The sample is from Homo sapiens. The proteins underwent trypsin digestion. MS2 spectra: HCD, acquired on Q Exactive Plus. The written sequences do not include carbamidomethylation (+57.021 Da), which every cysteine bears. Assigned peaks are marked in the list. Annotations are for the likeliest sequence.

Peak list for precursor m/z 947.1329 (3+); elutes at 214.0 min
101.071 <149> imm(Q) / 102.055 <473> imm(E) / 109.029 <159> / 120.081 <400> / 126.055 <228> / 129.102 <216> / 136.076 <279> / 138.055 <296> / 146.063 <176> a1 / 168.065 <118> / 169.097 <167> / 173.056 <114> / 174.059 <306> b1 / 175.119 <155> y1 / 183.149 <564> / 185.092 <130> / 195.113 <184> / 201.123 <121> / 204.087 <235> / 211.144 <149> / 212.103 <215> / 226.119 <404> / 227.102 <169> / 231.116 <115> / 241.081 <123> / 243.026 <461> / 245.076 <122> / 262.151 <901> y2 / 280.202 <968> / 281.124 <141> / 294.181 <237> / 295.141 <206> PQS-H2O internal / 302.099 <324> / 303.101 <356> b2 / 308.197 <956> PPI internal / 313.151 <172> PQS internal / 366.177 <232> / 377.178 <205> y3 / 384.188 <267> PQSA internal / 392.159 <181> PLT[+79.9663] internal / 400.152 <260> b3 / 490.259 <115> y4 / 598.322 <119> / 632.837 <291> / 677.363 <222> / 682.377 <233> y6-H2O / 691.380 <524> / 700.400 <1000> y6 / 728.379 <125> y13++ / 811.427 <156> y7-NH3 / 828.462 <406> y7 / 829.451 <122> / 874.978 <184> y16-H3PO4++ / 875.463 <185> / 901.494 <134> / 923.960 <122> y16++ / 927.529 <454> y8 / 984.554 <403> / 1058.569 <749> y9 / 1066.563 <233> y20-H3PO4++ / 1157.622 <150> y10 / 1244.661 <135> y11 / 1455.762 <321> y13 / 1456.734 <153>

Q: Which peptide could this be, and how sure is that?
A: [+42.0106]-MEPPIPQSAPLT[+79.9663]PNSVMVQPLLDSR
ID confidence: 95%
Other candidates: none